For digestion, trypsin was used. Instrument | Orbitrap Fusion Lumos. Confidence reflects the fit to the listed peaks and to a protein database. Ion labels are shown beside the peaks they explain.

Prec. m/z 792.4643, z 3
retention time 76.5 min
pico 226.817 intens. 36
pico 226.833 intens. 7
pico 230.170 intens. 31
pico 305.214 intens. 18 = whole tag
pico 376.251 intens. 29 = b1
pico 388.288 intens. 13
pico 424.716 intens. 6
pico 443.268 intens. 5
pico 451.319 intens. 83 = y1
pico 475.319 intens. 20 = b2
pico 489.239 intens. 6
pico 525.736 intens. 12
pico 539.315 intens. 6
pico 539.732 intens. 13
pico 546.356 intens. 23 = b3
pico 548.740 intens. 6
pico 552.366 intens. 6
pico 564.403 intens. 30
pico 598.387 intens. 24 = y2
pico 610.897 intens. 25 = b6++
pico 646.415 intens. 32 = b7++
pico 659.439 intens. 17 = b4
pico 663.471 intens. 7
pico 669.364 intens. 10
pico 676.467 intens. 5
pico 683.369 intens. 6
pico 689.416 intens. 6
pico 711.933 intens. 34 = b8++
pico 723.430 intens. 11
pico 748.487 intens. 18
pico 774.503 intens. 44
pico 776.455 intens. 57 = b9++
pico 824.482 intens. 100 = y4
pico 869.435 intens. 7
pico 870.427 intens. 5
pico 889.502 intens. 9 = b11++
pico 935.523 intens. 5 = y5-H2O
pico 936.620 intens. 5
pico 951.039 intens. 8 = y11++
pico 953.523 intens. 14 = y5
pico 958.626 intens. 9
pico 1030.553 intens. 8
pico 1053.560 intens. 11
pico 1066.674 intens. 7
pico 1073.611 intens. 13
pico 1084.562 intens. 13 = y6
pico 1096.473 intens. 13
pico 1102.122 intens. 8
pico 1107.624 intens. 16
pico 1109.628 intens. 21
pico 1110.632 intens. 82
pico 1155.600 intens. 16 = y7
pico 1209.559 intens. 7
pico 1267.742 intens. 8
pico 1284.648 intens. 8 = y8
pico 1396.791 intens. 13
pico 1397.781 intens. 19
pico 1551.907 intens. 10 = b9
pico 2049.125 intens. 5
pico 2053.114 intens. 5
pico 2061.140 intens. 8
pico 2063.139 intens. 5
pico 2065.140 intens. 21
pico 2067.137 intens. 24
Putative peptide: (tmtpro)-AVALK(tmtpro)EAMEPEFK(tmtpro)
Probability correct: 99%
Close rivals: -
Modified residues: a TMTpro tag on the N-terminus, a TMTpro tag on K5 and a TMTpro tag on K13 | Monoisotopic mass: 2374.3752 Da | Precursor error: -1.7 ppm | Matched intensity: 48% | Cleavages seen: 11 of 12 | Residues whose order the peaks leave open: P10-E11